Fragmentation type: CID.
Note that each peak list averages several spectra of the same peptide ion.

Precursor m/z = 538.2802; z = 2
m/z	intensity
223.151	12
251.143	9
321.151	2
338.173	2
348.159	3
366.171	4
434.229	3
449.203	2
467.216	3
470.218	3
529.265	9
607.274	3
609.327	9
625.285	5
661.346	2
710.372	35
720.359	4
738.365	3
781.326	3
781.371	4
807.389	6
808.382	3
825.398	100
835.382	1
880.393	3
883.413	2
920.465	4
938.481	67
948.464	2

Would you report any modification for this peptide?
No, there is none to report.

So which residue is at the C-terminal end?
R, arginine.

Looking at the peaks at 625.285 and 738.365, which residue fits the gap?
Taking the difference yields 113.080, in agreement with leucine or isoleucine (L/I), residue mass 113.084.

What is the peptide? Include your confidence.
HLDTASLYR
Estimated confidence: 99%

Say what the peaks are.
223.151 (a2), 251.143 (b2), 321.151 (y2-NH3), 338.173 (y2), 348.159 (b3-H2O), 366.171 (b3), 434.229 (y3-NH3), 449.203 (b4-H2O), 467.216 (b4), 529.265 (prec-H2O++), 607.274 (b6-H2O), 609.327 (y5), 625.285 (b6), 710.372 (y6), 720.359 (b7-H2O), 738.365 (b7), 807.389 (y7-H2O), 808.382 (y7-H2O 13C), 825.398 (y7), 883.413 (b8-H2O), 920.465 (y8-H2O), 938.481 (y8)